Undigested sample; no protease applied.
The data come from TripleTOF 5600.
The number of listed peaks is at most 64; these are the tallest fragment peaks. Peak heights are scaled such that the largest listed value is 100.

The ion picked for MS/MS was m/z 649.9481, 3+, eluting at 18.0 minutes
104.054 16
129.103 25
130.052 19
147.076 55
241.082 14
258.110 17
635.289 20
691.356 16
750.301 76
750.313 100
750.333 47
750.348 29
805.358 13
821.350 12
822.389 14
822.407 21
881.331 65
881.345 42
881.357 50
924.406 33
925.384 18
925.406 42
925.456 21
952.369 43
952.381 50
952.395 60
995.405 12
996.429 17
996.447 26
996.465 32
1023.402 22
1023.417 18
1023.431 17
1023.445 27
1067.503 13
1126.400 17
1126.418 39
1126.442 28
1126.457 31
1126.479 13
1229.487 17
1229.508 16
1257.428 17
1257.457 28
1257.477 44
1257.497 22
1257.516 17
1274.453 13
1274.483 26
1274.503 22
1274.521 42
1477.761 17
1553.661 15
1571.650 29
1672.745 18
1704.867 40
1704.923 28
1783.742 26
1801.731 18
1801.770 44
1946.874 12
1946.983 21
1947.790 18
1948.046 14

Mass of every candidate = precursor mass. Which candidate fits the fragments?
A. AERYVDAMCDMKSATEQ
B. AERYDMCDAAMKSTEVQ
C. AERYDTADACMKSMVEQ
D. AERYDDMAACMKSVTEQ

Result: D, AERYDDMAACMKSVTEQ. b and y ions with a match: 4 for A, 7 for B, 4 for C and 16 for D.

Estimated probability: 99%
Marked peaks: 104.05 (Imm-M); 130.05 (y1-NH3); 147.08 (y1); 258.11 (y2-H2O); 635.29 (b5); 691.36 (y6); 750.30 (b6); 822.41 (y7); 881.35 (b7); 925.41 (y8); 952.38 (b8); 996.45 (y9); 1023.42 (b9); 1067.50 (y10); 1126.42 (b10); 1257.48 (b11); 1553.66 (b14-H2O); 1571.65 (b14); 1672.75 (b15); 1783.74 (b16-H2O); 1801.77 (b16)